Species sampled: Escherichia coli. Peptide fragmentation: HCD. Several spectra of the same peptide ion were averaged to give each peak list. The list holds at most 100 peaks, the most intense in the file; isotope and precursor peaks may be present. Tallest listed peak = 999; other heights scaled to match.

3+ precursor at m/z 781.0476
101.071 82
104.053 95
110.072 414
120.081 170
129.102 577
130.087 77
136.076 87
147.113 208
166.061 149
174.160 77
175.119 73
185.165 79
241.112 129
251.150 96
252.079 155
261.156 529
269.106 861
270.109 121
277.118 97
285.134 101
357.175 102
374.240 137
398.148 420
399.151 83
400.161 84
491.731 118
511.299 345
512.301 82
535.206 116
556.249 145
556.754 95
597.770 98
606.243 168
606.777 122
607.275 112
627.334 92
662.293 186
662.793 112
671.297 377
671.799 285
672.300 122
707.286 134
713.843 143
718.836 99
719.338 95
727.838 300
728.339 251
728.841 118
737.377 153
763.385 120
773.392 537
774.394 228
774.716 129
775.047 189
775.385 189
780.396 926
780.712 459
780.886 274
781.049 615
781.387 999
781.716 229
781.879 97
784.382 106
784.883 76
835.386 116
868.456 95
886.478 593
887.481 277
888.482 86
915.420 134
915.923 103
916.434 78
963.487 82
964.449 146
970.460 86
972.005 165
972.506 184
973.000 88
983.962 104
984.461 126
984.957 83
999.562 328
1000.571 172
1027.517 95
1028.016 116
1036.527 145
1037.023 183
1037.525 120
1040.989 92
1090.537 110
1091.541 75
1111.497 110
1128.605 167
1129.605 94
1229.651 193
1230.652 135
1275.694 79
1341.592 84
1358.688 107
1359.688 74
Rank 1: MHEHATKFETEIIFDHIN(+0.98)K, 0.99
Bonds covered: 15 of 18; Protein: Thioredoxin reductase (trxB, P0A9P4)
Peak assignments: 104.053 = imm. M, 110.072 = imm. H, 120.081 = imm. F, 129.102 = y1-H2O, 130.087 = y1-NH3, 147.113 = y1, 241.112 = a2, 251.150 = HI internal, 261.156 = IF internal, 269.106 = b2, 270.109 = b2 M+1, 277.118 = FE internal, 374.240 = IIF internal, 398.148 = b3, 399.151 = b3 M+1, 400.161 = FDH internal, 491.731 = b8 2+, 535.206 = b4, 556.249 = b9 2+, 556.754 = b9 2+ M+1, 597.770 = b10-H2O 2+, 606.243 = b5, 606.777 = b10 2+, 607.275 = b10 2+ M+1, 662.293 = b11-H2O 2+, 662.793 = b11-H2O 2+ M+1, 671.297 = b11 2+, 671.799 = b11 2+ M+1, 672.300 = b11 2+ M+2, 707.286 = b6, 718.836 = b12-H2O 2+, 719.338 = b12-H2O 2+ M+1, 727.838 = b12 2+, 728.339 = b12 2+ M+1, 728.841 = b12 2+ M+2, 781.049 = parent 3+, 781.387 = parent 3+ M+1, 781.716 = parent 3+ M+2, 784.382 = b13 2+, 784.883 = b13 2+ M+1, 835.386 = b7, 868.456 = y14 2+, 915.420 = b15 2+, 915.923 = b15 2+ M+1, 916.434 = b15 2+ M+2, 963.487 = y16-H2O 2+, 964.449 = b8-H2O, 983.962 = b16 2+, 984.461 = b16 2+ M+1, 984.957 = b16 2+ M+2, 1111.497 = b9, 1341.592 = b11